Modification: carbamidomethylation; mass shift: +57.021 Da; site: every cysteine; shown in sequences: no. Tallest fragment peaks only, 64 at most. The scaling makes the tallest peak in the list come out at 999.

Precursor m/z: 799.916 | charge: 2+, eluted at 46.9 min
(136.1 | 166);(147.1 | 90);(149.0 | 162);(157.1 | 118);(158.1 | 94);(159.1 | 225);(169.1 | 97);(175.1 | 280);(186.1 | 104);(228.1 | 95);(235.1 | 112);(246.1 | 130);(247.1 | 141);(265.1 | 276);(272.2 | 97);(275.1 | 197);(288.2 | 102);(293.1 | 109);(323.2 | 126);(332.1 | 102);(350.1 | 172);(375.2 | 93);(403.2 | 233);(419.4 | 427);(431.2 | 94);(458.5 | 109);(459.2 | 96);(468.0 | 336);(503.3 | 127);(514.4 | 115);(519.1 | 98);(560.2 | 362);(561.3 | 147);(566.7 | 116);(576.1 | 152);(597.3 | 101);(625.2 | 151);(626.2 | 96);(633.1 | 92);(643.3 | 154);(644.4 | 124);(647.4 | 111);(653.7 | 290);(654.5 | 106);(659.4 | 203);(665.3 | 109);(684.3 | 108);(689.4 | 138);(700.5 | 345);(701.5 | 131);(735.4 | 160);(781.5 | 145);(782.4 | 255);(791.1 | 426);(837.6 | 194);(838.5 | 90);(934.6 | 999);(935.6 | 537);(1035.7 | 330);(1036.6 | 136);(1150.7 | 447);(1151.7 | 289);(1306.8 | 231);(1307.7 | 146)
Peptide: EYGVDTPHGELLLR (prob. 0.99)
Matched intensity: 60%
Cleavages seen: 11 of 13
Source protein: GTP binding protein, putative (28H13.470, Q586V0)
Species: Trypanosoma brucei
Neutral mass: 1597.817 Da
Fragment assignments:
* 136.1 = imm(Y)
* 157.1 = y1-H2O
* 175.1 = y1
* 265.1 = a2
* 275.1 = b2-H2O
* 288.2 = y2
* 293.1 = b2
* 332.1 = b3-H2O
* 350.1 = b3
* 419.4 = y7^2
* 431.2 = b4-H2O
* 468.0 = y8^2
* 514.4 = y4
* 576.1 = y10^2
* 643.3 = y5
* 647.4 = b6-H2O
* 665.3 = b6
* 700.5 = y6
* 701.5 = y6 iso1
* 791.1 = prec-H2O^2
* 837.6 = y7
* 838.5 = y7 iso1
* 934.6 = y8
* 935.6 = y8 iso1
* 1035.7 = y9
* 1036.6 = y9 iso1
* 1150.7 = y10
* 1151.7 = y10 iso1
* 1306.8 = y12
* 1307.7 = y12 iso1

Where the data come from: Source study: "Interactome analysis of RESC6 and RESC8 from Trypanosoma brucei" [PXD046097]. The sample was sourced from Trypanosoma brucei. Sample details: strain: procyclic form 29-13; material: mitochondrial extract; extract: streptavidin pulldown of biotinylated proteins; genotype: RESC8-TurboID, RESC14 RNAi. The proteins had been digested by trypsin. Fragmentation by HCD; spectra measured on Orbitrap Fusion Lumos. Fragment tolerance: 0.5 m/z.